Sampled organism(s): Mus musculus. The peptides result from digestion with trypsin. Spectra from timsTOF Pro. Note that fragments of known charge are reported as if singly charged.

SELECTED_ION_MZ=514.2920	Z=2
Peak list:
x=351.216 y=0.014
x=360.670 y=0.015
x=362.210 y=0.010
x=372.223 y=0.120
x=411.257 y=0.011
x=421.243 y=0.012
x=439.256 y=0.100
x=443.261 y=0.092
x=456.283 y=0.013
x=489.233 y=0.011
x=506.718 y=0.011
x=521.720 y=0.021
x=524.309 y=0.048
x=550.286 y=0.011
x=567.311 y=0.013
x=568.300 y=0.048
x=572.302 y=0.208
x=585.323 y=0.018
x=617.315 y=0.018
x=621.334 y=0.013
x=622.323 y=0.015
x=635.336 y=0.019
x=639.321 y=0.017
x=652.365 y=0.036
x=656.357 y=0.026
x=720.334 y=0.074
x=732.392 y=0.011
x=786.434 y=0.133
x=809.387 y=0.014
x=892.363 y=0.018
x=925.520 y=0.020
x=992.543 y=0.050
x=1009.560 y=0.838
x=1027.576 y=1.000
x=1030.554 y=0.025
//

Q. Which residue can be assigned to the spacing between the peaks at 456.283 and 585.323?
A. The difference is 129.040, which corresponds to glutamate (E), residue mass 129.043.

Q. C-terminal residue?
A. Residue: lysine (K).

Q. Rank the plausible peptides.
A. QLK(+86.04)EAPAGK
Estimated confidence: 90%

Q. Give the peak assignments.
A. y4+ (372.22), b3-NH3+ (439.26), y5+ (443.26), b3+ (456.28), b4-H2O+ (567.31), b4-NH3+ (568.30), y6+ (572.30), b4+ (585.32), b5+ (656.36), y7+ (786.43), prec+ (1027.58)

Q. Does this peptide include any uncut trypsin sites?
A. No.

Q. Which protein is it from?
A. 3'(2'),5'-bisphosphate nucleotidase 1 (Bpnt1, Q9Z0S1), residues 181 to 189.

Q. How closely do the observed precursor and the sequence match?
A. m/z calculated: 514.2928. Resulting error: -1.5 ppm.